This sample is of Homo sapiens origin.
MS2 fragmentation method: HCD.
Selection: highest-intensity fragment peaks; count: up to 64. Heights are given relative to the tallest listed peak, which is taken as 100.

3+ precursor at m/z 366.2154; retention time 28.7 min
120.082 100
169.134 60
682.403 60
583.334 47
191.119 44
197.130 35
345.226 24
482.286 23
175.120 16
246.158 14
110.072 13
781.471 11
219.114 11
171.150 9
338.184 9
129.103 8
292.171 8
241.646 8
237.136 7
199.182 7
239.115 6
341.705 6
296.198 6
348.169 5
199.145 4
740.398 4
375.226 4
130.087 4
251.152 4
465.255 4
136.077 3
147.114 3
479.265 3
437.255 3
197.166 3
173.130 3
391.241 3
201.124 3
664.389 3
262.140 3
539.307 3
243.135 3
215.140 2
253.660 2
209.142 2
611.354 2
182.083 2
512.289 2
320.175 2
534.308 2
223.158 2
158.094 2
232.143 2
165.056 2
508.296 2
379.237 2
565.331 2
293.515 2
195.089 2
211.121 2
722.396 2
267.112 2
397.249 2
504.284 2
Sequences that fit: {"FAPVVTHVAR": "99%"}
PTMs: none
Chemical formula: C51H81N15O12
Theoretical neutral mass: 1095.6189 Da
Mass error: +5.0 ppm
Explained intensity: 87%
Cleavages seen: 8 of 9
Source protein: Copine-5 (CPNE5, Q9HCH3)
Organism: Homo sapiens
Neutral mass: 1095.624 Da
Labelled peaks: 110.072 -> H immonium | 120.082 -> F immonium | 158.094 -> y1-NH3 | 169.134 -> internal-PV-CO | 171.150 -> internal-VV-CO | 173.130 -> internal-VT-CO | 175.120 -> y1 | 191.119 -> a2 | 197.130 -> internal-PV | 199.145 -> internal-VV | 201.124 -> internal-VT | 209.142 -> internal-HV-CO | 211.121 -> internal-TH-CO | 219.114 -> b2 | 237.136 -> internal-HV | 239.115 -> internal-TH | 241.646 -> y4²⁺ | 246.158 -> y2 | 292.171 -> y5²⁺ | 293.515 -> y8³⁺ | 296.198 -> internal-PVV | 320.175 -> internal-VTH-H2O | 338.184 -> internal-VTH | 341.705 -> y6²⁺ | 345.226 -> y3 | 391.241 -> y7²⁺ | 397.249 -> internal-PVVT | 437.255 -> internal-VVTH | 465.255 -> y4-NH3 | 482.286 -> y4 | 534.308 -> internal-PVVTH | 583.334 -> y5 | 664.389 -> y6-H2O | 682.403 -> y6 | 781.471 -> y7